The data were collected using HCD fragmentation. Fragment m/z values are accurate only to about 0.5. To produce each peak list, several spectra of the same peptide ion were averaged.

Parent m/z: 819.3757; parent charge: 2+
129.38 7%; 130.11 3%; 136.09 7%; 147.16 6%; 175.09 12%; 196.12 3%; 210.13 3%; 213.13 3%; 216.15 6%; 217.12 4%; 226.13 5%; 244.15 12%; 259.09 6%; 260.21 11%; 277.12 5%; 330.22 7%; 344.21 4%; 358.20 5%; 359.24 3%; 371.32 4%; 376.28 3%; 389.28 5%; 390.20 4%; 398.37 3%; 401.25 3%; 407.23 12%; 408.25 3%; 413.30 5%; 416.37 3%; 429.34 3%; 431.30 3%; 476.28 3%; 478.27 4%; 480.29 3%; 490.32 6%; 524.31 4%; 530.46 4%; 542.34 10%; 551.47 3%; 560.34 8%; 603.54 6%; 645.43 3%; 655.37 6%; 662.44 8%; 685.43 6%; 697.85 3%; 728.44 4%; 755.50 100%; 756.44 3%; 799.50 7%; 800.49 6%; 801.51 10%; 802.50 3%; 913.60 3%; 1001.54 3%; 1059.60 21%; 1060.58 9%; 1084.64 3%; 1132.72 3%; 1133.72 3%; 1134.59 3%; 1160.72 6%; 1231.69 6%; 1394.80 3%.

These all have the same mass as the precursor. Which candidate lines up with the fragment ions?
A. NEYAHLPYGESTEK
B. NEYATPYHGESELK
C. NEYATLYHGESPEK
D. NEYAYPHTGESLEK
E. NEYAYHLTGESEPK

Best fit: B
Count the b and y ions that match: 10 for A, 15 for B, 10 for C, 11 for D and 8 for E.

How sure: 99%
Fragment matches: y1-17 130.11; immonium Y 136.09; y1 147.16; a2 216.15; b2-18 226.13; b2 244.15; y2 260.21; y3-18 371.32; b3 407.23; b3 iso1 408.25; y4 476.28; b4 478.27; y9^2 530.46; y6-17 645.43; y6 662.44; y7 799.50; y9 1059.60; y9 iso1 1060.58; y10 1160.72; y11 1231.69; y12 1394.80